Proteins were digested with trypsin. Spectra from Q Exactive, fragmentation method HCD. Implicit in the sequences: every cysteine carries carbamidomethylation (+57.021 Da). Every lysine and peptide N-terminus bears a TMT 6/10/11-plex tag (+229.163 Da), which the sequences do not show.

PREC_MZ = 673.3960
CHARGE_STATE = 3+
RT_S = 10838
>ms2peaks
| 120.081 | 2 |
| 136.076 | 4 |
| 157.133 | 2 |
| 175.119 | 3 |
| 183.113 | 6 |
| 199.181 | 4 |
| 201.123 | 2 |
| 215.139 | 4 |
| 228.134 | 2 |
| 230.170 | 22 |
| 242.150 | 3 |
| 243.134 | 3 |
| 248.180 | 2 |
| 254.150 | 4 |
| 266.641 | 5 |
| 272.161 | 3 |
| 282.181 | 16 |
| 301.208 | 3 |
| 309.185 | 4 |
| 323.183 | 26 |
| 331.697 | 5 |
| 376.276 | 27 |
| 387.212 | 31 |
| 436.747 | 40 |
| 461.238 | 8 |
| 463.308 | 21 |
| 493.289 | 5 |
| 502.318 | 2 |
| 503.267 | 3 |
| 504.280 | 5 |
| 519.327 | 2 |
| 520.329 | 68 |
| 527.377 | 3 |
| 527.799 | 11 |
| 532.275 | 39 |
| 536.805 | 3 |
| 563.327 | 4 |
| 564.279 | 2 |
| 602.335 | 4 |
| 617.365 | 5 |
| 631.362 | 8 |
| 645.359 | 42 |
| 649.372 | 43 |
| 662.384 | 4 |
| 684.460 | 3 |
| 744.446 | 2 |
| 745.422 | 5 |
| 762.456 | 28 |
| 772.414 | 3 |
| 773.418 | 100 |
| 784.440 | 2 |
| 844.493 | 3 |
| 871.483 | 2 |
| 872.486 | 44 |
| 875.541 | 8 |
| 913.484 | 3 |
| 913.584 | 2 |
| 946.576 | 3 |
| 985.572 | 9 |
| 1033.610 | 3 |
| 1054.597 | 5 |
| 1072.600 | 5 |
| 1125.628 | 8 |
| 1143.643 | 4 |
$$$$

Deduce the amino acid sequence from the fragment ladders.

Precursor m/z 673.3960 at 3+ works out to 2017.166 Da neutral mass.

y ladder as read from the C-terminus, with water plus a proton (19.018) as the base:
y1 376.276: +357.258 = K(+229.16)
y2 463.308: +87.032 = S
y3 520.329: +57.021 = G
y4 649.372: +129.043 = E
y5 762.456: +113.084 = L/I
y6 875.541: +113.085 = L/I
y7 946.576: +71.035 = A
y8 1033.610: +87.034 = S
Remaining mass between the last y ion and MH+: 984.56 = an unassigned stretch

b series, reading in from the N-terminus, initial value a proton (1.007):
b1 301.208: +300.201 = A with the terminal +229.16
b2 461.238: +160.030 = C(+57.02)
b3 532.275: +71.037 = A
b4 645.359: +113.084 = L/I
b5 773.418: +128.059 = Q
b6 872.486: +99.068 = V
b7 985.572: +113.086 = L/I
b8 1072.600: +87.028 = S
b9 1143.643: +71.043 = A

The peptide in the match is ACALQVLSAILEGSK, at 2017.165 Da by calculation. The ladders do not distinguish L from I.

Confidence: 0.99
Annotation:
183.11 int LS-H2O
201.12 int LS
215.14 int LE-CO
228.13 int QV
230.17 whole tag
242.15 int LQ
243.13 int LE
254.15 int LSA-H2O
272.16 int LSA
301.21 b1
376.28 y1
461.24 b2
463.31 y2
502.32 y3-H2O
504.28 a3
520.33 y3
532.28 b3
617.37 a4
631.36 y4-H2O
645.36 b4
649.37 y4
744.45 y5-H2O
745.42 a5
762.46 y5
773.42 b5
844.49 a6
872.49 b6
875.54 y6
946.58 y7
985.57 b7
1033.61 y8
1054.60 b8-H2O
1072.60 b8
1125.63 b9-H2O
1143.64 b9